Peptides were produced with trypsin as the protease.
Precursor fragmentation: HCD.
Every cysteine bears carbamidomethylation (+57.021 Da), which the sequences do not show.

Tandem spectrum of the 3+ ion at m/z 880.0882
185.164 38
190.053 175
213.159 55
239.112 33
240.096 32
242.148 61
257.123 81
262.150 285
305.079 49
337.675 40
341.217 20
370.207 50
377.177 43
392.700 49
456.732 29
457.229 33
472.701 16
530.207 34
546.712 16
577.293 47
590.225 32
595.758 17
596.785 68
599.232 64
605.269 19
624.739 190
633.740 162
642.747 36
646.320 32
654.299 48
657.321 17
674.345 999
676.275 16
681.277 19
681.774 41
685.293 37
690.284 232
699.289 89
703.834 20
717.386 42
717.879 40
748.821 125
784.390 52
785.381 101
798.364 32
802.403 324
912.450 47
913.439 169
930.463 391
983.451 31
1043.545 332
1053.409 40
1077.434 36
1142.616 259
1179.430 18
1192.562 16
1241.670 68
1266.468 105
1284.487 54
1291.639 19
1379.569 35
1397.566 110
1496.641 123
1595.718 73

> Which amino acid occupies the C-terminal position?
Arginine, R.

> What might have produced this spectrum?
[+42.0106]-M[+15.9949]DPQNQHGSGSSLVVIQQPSLDSR, probability 99%

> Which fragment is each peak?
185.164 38 internal LV-CO
190.053 175 b1
213.159 55 internal LV
239.112 33 unknown
240.096 32 unknown
242.148 61 internal IQ
257.123 81 internal QQ
262.150 285 y2
305.079 49 b2
337.675 40 y6++
341.217 20 internal VIQ
370.207 50 internal IQQ
377.177 43 y3
392.700 49 y7-H2O++
456.732 29 y8-H2O++
457.229 33 unknown
472.701 16 unknown
530.207 34 unknown
546.712 16 b10-H2O++
577.293 47 y5
590.225 32 b11-H2O++
595.758 17 unknown
596.785 68 unknown
599.232 64 b11++
605.269 19 unknown
624.739 190 unknown
633.740 162 b12-H2O++
642.747 36 b12++
646.320 32 unknown
654.299 48 unknown
657.321 17 y6-NH3
674.345 999 y6
676.275 16 unknown
681.277 19 unknown
681.774 41 unknown
685.293 37 unknown
690.284 232 b13-H2O++
699.289 89 b13++
703.834 20 unknown
717.386 42 unknown
717.879 40 unknown
748.821 125 b14++
784.390 52 y7-H2O
785.381 101 y7-NH3
798.364 32 b15++
802.403 324 y7
912.450 47 y8-H2O
913.439 169 y8-NH3
930.463 391 y8
983.451 31 unknown
1043.545 332 y9
1053.409 40 b9
1077.434 36 unknown
1142.616 259 y10
1179.430 18 unknown
1192.562 16 unknown
1241.670 68 unknown
1266.468 105 b12-H2O
1284.487 54 b12
1291.639 19 unknown
1379.569 35 b13-H2O
1397.566 110 b13
1496.641 123 b14
1595.718 73 b15